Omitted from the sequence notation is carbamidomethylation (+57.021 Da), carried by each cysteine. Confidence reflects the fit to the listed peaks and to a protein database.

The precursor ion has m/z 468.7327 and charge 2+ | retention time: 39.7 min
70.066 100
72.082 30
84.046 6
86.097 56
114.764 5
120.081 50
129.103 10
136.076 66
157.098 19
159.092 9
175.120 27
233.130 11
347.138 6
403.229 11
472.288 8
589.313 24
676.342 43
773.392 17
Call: YPSWVER [very strong, 99%]
Formula: C44H61N11O12
Calculated mass: 935.4501 Da
Precursor mass error: +0.8 ppm
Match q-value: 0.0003
Stretches of unproven order: V5-E6
What each peak is: {"70.066": "immonium P", "136.076": "immonium Y", "676.342": "y5+", "72.082": "immonium V", "175.120": "y1+", "589.313": "y4+", "773.392": "y6+", "403.229": "y3+", "233.130": "a2+", "159.092": "immonium W", "84.046": "immonium E-H2O"}

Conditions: Origin (species): Microbacterium sp. Sample conditions: strain: HG3. Cleaved with trypsin. Run on Q Exactive HF.